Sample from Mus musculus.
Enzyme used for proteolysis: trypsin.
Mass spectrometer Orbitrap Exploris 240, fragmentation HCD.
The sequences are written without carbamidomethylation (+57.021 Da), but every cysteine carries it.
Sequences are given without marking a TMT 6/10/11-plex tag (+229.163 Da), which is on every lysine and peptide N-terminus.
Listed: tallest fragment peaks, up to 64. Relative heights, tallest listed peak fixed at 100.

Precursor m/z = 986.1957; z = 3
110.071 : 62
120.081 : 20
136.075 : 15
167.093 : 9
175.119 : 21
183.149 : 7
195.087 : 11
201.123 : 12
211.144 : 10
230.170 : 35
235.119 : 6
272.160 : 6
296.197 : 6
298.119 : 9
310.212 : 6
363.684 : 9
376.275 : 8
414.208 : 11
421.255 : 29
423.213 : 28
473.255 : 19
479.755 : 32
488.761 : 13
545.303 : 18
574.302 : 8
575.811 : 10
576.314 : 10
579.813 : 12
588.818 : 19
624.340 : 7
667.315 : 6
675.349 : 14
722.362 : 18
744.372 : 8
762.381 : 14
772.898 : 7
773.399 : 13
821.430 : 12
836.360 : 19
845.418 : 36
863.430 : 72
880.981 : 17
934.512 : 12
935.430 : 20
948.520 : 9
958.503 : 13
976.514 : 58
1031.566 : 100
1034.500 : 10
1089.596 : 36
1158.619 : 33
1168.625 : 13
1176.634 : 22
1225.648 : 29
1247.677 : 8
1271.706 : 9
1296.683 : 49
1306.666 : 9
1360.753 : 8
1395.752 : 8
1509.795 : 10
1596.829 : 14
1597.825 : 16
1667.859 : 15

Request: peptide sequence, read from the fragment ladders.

For the precursor at m/z 986.1957 in charge state 3+, the neutral mass is 2955.565 Da.

From the C-terminus, the y series, with water plus one proton (19.018) as its origin:
y1 175.119: +156.101 = R
y3 421.255: +246.136 = a gap (could be F + V, in either order)
y5 722.362: +301.107 = a gap (could be D + W, in either order)
y6 821.430: +99.068 = V
y7 934.512: +113.082 = L/I
y8 1031.566: +97.054 = P
y9 1168.625: +137.059 = H
y10 1225.648: +57.023 = G
y11 1296.683: +71.035 = A
y12 1395.752: +99.069 = V
y13 1509.795: +114.043 = N
y14 1596.829: +87.034 = S
y15 1667.859: +71.030 = A
Step from the last y ion to MH+: 1288.71 = a gap, not read here

b series, read from the N-terminus, beginning at a proton (1.007):
b2 473.255: +472.248 = a gap (could be D + Q, or E + N, or G + W, after taking off the terminal +229.16, in either order)
b3 574.302: +101.047 = T
b4 675.349: +101.047 = T
b5 762.381: +87.032 = S
b6 863.430: +101.049 = T
b7 976.514: +113.084 = L/I
b8 1089.596: +113.082 = L/I
b9 1176.634: +87.038 = S
b11 1360.753: +184.119 = a gap (could be A + L/I, in either order)

Across the two ladders, b 1176.634 to the complement of y 1667.859: 113.09 = L/I

Partial sequence: <gap 472.248>TTSTLLSLASNVAGHPLV<gap 301.107><gap 246.136>R. L stands for leucine or isoleucine, which have the same mass.

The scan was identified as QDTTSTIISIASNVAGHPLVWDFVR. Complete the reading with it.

[+229.1629]-QD weighs 472.248, for the gap of 472.248.
WD weighs 301.106, for the gap of 301.107.
FV weighs 246.137, for the gap of 246.136.
The peptide's calculated mass is 2955.566 Da.

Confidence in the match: very strong, 99%
Assigned peaks: 110.071 H immonium | 120.081 F immonium | 167.093 int. GH-28 | 175.119 y1 | 183.149 int. PL-28 | 195.087 int. GH | 201.123 int. IS | 211.144 int. PL | 230.170 intact tag | 235.119 int. HP | 272.160 int. SIA | 310.212 int. PLV | 421.255 y3 | 473.255 b2 | 574.302 b3 | 575.811 y9-18^2 | 576.314 y9-18^2 isotope | 675.349 b4 | 722.362 y5 | 744.372 b5-18 | 762.381 b5 | 821.430 y6 | 845.418 b6-18 | 863.430 b6 | 934.512 y7 | 948.520 a7 | 958.503 b7-18 | 976.514 b7 | 1031.566 y8 | 1089.596 b8 | 1158.619 b9-18 | 1168.625 y9 | 1176.634 b9 | 1225.648 y10 | 1271.706 b10-18 | 1296.683 y11 | 1360.753 b11 | 1395.752 y12 | 1509.795 y13 | 1596.829 y14 | 1597.825 y14 isotope | 1667.859 y15